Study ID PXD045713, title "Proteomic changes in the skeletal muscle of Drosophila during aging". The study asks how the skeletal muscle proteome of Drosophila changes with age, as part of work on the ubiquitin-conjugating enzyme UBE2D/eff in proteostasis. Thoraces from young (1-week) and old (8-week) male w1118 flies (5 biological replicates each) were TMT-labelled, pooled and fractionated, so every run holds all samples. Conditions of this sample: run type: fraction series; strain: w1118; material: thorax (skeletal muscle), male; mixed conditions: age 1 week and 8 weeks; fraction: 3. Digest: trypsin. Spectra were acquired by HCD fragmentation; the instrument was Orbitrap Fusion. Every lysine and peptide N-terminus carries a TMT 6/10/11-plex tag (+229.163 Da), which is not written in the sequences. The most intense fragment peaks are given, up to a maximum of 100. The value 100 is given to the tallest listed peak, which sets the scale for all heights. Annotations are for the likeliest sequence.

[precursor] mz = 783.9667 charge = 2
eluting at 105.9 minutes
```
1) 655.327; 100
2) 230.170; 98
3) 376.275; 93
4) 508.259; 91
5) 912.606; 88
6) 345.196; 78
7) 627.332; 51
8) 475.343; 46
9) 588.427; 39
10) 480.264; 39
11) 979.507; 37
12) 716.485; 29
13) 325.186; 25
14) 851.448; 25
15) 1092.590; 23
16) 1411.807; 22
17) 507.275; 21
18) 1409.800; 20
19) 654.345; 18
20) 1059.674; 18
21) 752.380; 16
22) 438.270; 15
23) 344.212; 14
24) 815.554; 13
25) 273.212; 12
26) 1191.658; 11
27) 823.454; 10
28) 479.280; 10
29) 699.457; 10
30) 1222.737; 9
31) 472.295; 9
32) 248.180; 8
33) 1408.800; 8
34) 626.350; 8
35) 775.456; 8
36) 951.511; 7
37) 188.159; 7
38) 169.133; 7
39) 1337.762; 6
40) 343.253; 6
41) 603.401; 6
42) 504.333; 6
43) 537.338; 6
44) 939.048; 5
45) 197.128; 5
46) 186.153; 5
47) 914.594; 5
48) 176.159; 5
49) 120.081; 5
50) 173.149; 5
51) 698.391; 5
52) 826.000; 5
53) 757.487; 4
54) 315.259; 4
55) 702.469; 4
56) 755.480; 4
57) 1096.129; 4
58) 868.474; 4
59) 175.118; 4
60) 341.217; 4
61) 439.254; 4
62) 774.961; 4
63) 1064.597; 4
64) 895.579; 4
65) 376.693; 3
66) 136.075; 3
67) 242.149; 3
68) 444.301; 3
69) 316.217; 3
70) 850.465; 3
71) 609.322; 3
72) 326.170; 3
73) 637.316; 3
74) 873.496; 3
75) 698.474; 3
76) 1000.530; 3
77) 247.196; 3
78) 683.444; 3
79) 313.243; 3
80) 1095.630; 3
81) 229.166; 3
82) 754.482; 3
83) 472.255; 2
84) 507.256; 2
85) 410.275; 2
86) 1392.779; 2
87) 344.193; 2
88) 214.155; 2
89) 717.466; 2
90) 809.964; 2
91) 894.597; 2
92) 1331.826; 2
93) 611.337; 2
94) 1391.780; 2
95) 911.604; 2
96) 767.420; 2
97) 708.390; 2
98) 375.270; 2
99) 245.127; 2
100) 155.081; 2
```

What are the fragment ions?
F immonium = 120.081 | Y immonium = 136.075 | PV-CO internal = 169.133 | PV internal = 197.128 | QL-CO internal = 214.155 | tag ion = 230.170 | QL internal = 242.149 | FP internal = 245.127 | PVQ internal = 325.186 | VQL internal = 341.217 | FPV internal = 344.193 | b1 = 345.196 | y1 = 376.275 | PVQL internal = 438.270 | FPVQ internal = 472.255 | y2 = 475.343 | a2 = 480.264 | YFPV internal = 507.256 | b2 = 508.259 | PVQLV internal = 537.338 | y3 = 588.427 | a3 = 627.332 | b3-H2O = 637.316 | b3 = 655.327 | y4-H2O = 698.474 | y4-NH3 = 699.457 | y4 = 716.485 | b4 = 752.380 | precursor-H2O^2 = 774.961 | precursor-NH3^2 = 775.456 | y5 = 815.554 | a5 = 823.454 | b5 = 851.448 | y6-NH3 = 895.579 | y6 = 912.606 | a6 = 951.511 | b6 = 979.507 | y7 = 1059.674 | a7 = 1064.597 | b7 = 1092.590 | b8 = 1191.658 | y8 = 1222.737

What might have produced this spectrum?
DYFPVQLVK, very high, 99%

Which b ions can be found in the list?
b1, b2, b3, b4, b5, b6, b7 and b8.